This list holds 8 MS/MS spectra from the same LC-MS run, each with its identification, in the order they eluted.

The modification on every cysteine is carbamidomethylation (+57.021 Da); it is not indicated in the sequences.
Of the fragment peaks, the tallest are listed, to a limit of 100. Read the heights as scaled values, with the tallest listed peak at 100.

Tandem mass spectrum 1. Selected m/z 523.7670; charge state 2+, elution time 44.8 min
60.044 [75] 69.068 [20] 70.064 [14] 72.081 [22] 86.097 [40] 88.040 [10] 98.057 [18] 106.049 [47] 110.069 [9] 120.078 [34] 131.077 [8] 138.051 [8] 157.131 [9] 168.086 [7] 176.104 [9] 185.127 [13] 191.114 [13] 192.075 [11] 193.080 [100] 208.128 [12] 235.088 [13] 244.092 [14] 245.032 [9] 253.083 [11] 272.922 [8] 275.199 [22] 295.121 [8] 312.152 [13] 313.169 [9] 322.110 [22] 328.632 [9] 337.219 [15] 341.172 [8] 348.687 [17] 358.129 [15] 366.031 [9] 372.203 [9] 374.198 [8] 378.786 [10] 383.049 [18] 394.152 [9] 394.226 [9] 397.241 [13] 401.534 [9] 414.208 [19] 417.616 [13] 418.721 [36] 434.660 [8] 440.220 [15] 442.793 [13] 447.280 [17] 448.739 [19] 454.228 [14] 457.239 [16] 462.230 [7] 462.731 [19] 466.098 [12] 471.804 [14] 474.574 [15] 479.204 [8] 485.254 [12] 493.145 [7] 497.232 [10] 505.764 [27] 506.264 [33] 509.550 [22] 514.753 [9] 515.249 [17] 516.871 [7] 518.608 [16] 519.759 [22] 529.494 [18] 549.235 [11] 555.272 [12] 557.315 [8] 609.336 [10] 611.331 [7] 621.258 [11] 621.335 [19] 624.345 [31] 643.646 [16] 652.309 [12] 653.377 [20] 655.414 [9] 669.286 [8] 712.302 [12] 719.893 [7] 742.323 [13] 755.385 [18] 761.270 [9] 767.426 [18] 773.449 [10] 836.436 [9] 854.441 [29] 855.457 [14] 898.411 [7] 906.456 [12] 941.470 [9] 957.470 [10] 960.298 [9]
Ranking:
#1 ALAHFLNSSS	high, 98%
Identified fragments: 193.080 y(2), 60.044 imm(S), 106.049 y(1), 86.097 imm(L/I), 418.721 b(8)-H2O++, 120.078 imm(F), 854.441 b(8), 653.377 b(6), 462.731 b(9)-NH3++, 515.249 precursor-NH3++, 185.127 b(2), 957.470 y(9)-H2O, 88.040 y(1)-H2O, 836.436 b(8)-H2O, 394.152 y(4), 514.753 precursor-H2O++, 157.131 a(2), 110.069 imm(H), 941.470 b(9), 462.230 b(9)-H2O++

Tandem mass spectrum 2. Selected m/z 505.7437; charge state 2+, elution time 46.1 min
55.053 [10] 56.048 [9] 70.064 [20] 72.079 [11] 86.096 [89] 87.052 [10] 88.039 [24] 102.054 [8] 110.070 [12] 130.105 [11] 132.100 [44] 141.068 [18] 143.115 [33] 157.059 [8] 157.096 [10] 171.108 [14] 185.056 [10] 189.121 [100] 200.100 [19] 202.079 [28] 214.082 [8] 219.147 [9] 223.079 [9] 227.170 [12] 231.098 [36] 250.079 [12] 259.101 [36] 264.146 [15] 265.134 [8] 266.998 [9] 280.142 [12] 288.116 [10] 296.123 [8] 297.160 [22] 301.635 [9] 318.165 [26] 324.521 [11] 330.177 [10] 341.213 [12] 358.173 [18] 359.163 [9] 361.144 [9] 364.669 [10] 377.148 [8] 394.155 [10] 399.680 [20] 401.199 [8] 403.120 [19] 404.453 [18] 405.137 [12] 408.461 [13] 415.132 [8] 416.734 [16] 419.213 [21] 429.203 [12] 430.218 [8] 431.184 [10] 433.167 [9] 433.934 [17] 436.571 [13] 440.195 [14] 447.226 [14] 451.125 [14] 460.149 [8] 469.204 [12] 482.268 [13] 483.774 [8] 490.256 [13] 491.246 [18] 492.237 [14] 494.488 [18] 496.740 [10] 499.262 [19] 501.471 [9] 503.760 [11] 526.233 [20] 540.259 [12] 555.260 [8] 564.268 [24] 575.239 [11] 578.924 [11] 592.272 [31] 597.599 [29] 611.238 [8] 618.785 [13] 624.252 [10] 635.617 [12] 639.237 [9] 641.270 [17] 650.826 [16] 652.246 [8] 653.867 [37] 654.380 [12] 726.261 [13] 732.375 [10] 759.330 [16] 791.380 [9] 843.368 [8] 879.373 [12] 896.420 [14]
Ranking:
#1 NSGVAYTEGL	high, 99%
Identified fragments: 189.121 y(2), 86.096 imm(L/I), 132.100 y(1), 259.101 b(3), 592.272 b(6), 202.079 b(2), 318.165 y(3), 564.268 y(5)-H2O, 419.213 y(4), 358.173 b(4), 896.420 y(9), 429.203 b(5), 879.373 b(9), 575.239 b(6)-NH3, 72.079 imm(V), 330.177 a(4), 496.740 precursor-H2O++, 394.155 int YTE, 288.116 int TEG, 185.056 b(2)-NH3, 791.380 y(8)-H2O, 102.054 imm(E), 401.199 y(4)-H2O

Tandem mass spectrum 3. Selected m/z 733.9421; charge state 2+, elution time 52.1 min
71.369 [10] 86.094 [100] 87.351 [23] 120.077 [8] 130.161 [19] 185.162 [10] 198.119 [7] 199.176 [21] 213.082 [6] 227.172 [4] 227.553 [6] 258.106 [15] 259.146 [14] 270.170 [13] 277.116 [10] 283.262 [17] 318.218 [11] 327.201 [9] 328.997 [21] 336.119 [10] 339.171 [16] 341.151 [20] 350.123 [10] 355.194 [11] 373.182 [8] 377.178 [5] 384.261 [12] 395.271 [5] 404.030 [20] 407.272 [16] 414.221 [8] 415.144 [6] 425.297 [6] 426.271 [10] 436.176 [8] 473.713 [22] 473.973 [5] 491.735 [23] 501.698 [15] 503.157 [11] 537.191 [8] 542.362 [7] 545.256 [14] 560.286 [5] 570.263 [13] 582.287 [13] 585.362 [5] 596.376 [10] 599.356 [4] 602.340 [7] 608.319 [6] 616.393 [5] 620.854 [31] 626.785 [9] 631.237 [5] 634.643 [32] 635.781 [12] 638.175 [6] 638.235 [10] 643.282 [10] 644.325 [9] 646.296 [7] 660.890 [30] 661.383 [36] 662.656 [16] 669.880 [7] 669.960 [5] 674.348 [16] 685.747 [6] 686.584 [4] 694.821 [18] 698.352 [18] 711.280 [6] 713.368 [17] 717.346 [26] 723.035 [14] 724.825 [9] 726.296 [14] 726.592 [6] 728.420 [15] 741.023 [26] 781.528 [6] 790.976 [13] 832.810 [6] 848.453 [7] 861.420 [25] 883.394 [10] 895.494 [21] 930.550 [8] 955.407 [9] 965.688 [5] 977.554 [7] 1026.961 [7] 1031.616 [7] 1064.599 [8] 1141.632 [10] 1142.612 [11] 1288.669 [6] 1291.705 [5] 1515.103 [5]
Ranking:
#1 IIVFVGSPIKHEK	fairly high, 90%
Identified fragments: 86.094 imm(L/I), 620.854 y(11)++, 660.890 b(12)++, 895.494 y(8), 596.376 b(11)++, 1141.632 y(10), 977.554 y(9)-NH3, 227.172 b(2)

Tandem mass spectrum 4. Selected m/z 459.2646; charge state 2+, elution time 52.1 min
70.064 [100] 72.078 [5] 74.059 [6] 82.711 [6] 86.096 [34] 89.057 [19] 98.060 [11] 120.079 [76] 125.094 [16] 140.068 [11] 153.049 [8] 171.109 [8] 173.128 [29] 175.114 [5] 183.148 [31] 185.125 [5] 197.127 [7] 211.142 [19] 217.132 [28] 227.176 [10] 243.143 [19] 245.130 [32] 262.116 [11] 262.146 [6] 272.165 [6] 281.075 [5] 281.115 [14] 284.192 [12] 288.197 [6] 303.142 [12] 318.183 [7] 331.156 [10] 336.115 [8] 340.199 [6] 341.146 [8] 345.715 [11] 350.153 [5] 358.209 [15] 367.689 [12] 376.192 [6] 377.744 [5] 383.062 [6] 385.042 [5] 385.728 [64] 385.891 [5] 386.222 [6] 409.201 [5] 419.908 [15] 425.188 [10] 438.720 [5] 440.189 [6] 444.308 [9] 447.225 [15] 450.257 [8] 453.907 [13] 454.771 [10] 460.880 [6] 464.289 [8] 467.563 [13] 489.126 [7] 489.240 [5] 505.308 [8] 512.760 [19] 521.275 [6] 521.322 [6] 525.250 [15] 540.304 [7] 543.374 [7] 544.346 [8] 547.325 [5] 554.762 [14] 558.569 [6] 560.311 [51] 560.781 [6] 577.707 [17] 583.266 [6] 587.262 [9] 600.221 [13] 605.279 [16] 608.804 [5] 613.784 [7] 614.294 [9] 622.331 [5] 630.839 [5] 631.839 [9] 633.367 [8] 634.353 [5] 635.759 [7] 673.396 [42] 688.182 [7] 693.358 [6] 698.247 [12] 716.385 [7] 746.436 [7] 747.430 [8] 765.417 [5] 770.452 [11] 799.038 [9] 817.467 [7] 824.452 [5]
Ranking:
#1 FPLLANSR	high, 99%
Identified fragments: 70.064 imm(P), 120.079 imm(F), 385.728 y(7)++, 560.311 y(5), 673.396 y(6), 86.096 imm(L/I), 245.130 b(2), 217.132 a(2), 447.225 y(4), 358.209 b(3), 770.452 y(7), 450.257 precursor-H2O++, 340.199 b(3)-H2O, 262.146 y(2), 376.192 y(3)

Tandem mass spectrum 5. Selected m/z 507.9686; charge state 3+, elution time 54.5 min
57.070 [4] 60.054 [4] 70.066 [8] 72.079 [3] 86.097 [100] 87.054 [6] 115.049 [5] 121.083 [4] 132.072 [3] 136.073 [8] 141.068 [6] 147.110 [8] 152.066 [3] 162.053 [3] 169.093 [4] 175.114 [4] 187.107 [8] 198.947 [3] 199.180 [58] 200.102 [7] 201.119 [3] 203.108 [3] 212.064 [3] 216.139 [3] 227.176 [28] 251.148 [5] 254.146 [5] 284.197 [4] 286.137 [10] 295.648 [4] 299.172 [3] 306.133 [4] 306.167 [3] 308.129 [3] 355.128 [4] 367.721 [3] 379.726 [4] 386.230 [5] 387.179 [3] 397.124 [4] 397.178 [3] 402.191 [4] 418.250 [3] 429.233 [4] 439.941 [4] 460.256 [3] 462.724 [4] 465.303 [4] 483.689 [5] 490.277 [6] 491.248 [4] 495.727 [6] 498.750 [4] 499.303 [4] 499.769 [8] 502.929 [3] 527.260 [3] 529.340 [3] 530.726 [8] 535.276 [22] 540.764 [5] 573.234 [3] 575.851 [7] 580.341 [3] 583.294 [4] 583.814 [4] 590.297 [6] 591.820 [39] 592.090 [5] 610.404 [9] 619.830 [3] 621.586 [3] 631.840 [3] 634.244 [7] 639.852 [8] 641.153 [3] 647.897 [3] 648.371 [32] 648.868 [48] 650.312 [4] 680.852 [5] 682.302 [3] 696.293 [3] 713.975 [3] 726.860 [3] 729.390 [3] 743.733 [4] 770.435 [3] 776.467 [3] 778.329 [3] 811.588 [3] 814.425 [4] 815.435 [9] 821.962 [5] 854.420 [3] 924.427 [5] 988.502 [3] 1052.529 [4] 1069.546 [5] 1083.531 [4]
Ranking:
#1 LIIIANNCPPLRK	high, 98%
Identified fragments: 86.097 imm(L/I), 199.180 a(2), 648.868 y(11)++ isotope, 591.820 y(10)++, 648.371 y(11)++, 227.176 b(2), 535.276 y(9)++, 610.404 y(5), 499.769 y(8)++, 639.852 y(11)-NH3++, 70.066 imm(P), 1069.546 y(9), 1052.529 y(9)-NH3, 491.248 y(8)-NH3++, 299.172 int IAN, 770.435 y(6)

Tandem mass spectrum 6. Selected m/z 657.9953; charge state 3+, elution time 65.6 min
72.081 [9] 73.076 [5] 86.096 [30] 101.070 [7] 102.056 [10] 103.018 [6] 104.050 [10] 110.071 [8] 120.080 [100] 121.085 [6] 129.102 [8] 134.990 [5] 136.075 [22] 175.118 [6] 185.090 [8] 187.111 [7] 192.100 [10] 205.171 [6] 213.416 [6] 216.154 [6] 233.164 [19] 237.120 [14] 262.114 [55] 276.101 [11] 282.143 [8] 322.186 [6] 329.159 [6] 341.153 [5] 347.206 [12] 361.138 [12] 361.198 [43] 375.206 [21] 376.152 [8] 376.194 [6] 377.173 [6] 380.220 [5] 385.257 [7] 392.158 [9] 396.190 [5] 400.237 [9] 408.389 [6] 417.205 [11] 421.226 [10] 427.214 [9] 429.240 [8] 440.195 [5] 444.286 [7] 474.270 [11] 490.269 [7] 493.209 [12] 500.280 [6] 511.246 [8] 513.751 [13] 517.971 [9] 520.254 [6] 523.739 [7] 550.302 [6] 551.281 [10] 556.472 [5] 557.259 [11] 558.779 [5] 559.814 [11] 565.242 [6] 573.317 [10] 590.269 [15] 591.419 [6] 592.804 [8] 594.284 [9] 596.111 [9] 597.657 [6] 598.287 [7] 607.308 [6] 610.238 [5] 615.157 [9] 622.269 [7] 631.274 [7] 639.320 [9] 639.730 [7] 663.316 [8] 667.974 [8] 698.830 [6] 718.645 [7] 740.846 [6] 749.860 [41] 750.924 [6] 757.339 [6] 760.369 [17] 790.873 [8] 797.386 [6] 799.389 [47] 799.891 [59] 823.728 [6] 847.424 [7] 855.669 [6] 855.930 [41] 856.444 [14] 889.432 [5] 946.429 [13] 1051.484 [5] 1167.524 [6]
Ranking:
#1 GGFIVSSHLQGEAVNDWR	high, 99%
Identified fragments: 120.080 imm(F), 799.891 y(14)++ isotope, 262.114 b(3), 799.389 y(14)++, 361.198 y(2), 749.860 y(13)++, 855.930 y(15)++, 86.096 imm(L/I), 375.206 b(4), 760.369 y(6), 590.269 y(4), 946.429 y(8), 347.206 a(4), 474.270 b(5), 102.056 imm(E), 72.081 imm(V), 594.284 y(10)++, 790.873 y(14)-NH3++, 110.071 imm(H), 598.287 b(12)-NH3++, 847.424 y(15)-NH3++, 101.070 imm(Q), 175.118 y(1), 797.386 b(16)-H2O++, 740.846 y(13)-H2O++, 889.432 y(7)

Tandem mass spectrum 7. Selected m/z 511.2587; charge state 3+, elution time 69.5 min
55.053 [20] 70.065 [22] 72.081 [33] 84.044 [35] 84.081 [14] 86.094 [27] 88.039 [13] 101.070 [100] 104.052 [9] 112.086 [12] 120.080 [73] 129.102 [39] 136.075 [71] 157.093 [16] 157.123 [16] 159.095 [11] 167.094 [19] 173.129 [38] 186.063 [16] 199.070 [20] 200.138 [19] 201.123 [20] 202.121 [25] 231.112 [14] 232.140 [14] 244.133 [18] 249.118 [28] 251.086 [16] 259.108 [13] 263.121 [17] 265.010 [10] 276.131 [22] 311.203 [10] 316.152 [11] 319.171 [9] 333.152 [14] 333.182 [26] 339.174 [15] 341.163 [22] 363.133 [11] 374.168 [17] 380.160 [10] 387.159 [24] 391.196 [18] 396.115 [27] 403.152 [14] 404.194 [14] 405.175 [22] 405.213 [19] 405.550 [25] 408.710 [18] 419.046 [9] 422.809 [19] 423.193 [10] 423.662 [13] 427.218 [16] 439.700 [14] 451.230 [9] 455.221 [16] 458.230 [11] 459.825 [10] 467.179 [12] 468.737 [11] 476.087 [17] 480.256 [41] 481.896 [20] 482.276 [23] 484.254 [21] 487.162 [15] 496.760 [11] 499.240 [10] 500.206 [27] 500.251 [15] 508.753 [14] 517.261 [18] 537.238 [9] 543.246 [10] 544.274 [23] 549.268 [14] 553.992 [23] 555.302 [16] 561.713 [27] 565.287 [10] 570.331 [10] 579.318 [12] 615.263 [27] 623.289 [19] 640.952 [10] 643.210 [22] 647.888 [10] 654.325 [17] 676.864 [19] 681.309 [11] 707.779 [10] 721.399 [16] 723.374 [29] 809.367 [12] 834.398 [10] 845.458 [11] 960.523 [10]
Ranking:
#1 EFQLYQSGVFTGR	high, 99%
Identified fragments: 101.070 imm(Q), 120.080 imm(F), 136.075 imm(Y), 480.256 y(4), 84.044 imm(E-H2O), 72.081 imm(V), 723.374 y(7), 249.118 a(2), 86.094 imm(L/I), 333.182 y(3), 387.159 b(3)-H2O, 405.175 b(3), 167.094 y(3)++, 405.213 int QLY, 391.196 int SGVF, 500.251 b(4)-H2O, 232.140 y(2), 259.108 b(2)-H2O, 579.318 y(5), 112.086 imm(R-NH3), 809.367 b(6), 681.309 b(5), 499.240 y(9)-NH3++, 834.398 y(8)-NH3

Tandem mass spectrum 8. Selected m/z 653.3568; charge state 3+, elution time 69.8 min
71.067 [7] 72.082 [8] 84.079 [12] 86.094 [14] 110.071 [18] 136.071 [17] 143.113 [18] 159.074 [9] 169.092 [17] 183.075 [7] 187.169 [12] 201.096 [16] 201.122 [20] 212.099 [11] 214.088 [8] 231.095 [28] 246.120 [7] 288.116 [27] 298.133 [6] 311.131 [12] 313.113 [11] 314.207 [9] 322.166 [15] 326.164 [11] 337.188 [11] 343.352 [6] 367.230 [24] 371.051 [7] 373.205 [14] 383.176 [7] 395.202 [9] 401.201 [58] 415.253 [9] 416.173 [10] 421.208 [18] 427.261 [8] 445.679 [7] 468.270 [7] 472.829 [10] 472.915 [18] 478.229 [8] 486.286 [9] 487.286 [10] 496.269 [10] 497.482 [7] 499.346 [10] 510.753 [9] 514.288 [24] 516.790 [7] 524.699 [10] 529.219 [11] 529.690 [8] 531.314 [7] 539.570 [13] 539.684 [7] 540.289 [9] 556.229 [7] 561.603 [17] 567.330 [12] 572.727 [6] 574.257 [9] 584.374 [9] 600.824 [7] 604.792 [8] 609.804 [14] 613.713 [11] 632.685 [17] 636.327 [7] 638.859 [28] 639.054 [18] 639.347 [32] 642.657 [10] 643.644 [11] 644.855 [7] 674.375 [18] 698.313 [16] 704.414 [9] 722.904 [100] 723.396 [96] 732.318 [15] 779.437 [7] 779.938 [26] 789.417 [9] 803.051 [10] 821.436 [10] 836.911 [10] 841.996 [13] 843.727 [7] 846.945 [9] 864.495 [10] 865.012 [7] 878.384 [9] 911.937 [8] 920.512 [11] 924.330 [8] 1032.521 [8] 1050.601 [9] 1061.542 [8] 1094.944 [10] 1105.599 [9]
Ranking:
#1 TEGLIPAPEPTHAIAATIR	fairly high, 90%
Identified fragments: 722.904 y(14)++, 401.201 b(4), 638.859 y(12)++, 231.095 b(2), 288.116 b(3), 514.288 b(5), 110.071 imm(H), 674.375 y(13)++, 86.094 imm(L/I), 920.512 y(18)-NH3++, 496.269 b(5)-H2O, 864.495 y(17)++, 1050.601 y(10), 779.437 b(8), 468.270 y(9)-H2O++

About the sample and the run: Derived from Morus alba. The sample: material: suspension culture cells; extract: total protein, phenol extraction, tryptic digest. The protease here was trypsin. Instrument and fragmentation method: 6550 iFunnel Q-TOF LC/MS, CID.